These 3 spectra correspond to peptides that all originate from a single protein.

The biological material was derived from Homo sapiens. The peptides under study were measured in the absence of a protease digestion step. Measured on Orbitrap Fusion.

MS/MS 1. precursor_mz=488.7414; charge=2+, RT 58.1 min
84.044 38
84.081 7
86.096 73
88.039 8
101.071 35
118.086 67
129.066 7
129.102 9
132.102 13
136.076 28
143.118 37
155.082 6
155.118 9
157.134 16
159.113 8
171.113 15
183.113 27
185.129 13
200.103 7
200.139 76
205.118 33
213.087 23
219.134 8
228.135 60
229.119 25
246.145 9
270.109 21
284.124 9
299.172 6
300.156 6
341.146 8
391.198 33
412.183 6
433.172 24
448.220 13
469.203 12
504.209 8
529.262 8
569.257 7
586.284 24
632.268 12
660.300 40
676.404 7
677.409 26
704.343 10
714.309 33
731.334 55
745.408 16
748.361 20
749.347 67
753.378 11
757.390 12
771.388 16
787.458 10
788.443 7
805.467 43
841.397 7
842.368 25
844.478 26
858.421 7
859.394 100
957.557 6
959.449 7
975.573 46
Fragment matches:
118.086: y_1+
246.145: y_2+
529.262: y_5+
586.284: y_6+
749.347: y_7+
228.135: b_2+
391.198: b_3+
448.220: b_4+
660.300: b_6+
731.334: b_7+
859.394: b_8+
229.119: y_2-NH3+
299.172: y_3-H2O+
300.156: y_3-NH3+
569.257: y_6-NH3+
714.309: b_7-NH3+
842.368: b_8-NH3+
200.139: a_2+
155.082: internal GP
200.103: internal AQ
213.087: internal PD
270.109: internal GPD
284.124: internal PDA
341.146: internal GPDA
412.183: internal PDAQ
433.172: internal YGPD
84.044: immonium Q-NH3
86.096: immonium L/I
88.039: immonium D
101.071: immonium Q
136.076: immonium Y
ID: NLYGPDAQV (0.99)

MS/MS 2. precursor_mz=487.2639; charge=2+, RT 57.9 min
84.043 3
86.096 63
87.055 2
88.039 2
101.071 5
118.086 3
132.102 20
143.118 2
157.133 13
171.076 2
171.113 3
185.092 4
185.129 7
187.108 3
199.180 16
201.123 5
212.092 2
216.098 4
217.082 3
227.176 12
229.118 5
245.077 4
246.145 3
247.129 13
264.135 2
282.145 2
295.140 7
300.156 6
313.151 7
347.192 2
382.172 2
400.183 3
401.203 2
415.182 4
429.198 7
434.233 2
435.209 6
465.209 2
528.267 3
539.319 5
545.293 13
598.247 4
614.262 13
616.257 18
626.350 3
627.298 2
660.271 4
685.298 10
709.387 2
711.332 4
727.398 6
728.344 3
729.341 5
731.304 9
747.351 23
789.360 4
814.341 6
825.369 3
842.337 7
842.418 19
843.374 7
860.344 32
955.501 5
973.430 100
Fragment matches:
132.102: y_1+
247.129: y_2+
435.209: y_4+
747.351: y_7+
227.176: b_2+
539.319: b_5+
626.350: b_6+
727.398: b_7+
842.418: b_8+
229.118: y_2-H2O+
729.341: y_7-H2O+
709.387: b_7-H2O+
199.180: a_2+
295.140: internal PSQ-H2O
313.151: internal PSQ
400.183: internal PSQS
616.257: internal PSQSTD
86.096: immonium L/I
88.039: immonium D
101.071: immonium Q
ID: ILPSQSTDL (0.99)
Probable co-eluting peptide: ALDEPTTNL, 2+, precursor 487.25. Ions: b_2+ 185.129, y_2+ 246.145, b_3+ 300.156, y_3+ 347.192, b_4+ 429.198, y_5+ 545.293, b_6+ 627.298, b_7+ 728.344, y_7+ 789.360

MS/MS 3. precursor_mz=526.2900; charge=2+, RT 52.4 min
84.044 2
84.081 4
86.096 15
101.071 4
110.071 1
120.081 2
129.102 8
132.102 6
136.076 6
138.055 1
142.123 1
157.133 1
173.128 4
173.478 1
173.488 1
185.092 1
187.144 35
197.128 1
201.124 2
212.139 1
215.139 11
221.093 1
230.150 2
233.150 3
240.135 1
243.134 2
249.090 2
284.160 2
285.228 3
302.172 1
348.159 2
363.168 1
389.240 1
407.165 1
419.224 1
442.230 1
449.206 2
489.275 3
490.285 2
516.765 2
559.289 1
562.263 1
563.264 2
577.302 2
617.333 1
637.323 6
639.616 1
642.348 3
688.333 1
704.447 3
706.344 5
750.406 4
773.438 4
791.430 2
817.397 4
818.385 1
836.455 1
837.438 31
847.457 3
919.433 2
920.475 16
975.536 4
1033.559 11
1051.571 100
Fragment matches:
132.102: y_1+
389.240: y_3+
490.285: y_4+
637.323: y_5+
750.406: y_6+
837.438: y_7+
419.224: y_7++
215.139: b_2+
302.172: b_3+
791.430: b_7+
920.475: b_8+
243.134: y_2-H2O+
773.438: y_7-CH4SO+
197.128: b_2-H2O+
284.160: b_3-H2O+
187.144: a_2+
1051.571: p+
173.128: internal LS-CO
201.124: internal LS
212.139: internal TK-H2O
230.150: internal TK
249.090: internal M[Oxidation]T
348.159: internal SLM[Oxidation]
449.206: internal SLM[Oxidation]T
84.044: immonium E-H2O
84.081: immonium K-NH3
86.096: immonium L/I
ID: TLSLM[Oxidation]TKEI (0.99)

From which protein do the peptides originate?
DNA-dependent protein kinase catalytic subunit (PRKDC, P78527).